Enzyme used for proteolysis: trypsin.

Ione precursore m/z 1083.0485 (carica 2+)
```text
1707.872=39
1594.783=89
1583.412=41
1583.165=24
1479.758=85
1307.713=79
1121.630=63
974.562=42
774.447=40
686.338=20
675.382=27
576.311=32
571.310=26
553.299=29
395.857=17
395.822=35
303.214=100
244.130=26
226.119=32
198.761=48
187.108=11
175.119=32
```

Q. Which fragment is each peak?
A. [(175.12, "y1 +R"), (303.21, "y2 +K"), (576.31, "y5 +ASD"), (675.38, "y6 +V"), (774.45, "y7 +V"), (974.56, "y9 +SI"), (1121.63, "y10 +F"), (1307.71, "y11 +W"), (1479.76, "y13 +GD"), (1594.78, "y14 +N(deam)"), (1707.87, "y15 +L"), (571.31, "b5"), (686.34, "b6 +N(deam)"), (553.30, "b5-18"), (187.11, "a2"), (244.13, "int. DK")]

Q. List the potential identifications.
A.
1) DVDKLN(deam)GDWFSIVVASDKR - 0.99

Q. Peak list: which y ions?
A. y1, y2, y5, y6, y7, y9, y10, y11, y13, y14 and y15.

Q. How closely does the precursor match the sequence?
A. The m/z calculates to 1083.0473, so the error is +1.1 ppm.

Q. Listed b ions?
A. b5 and b6.

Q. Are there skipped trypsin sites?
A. The missed-cleavage count is 2, with no cut after K4 and K18.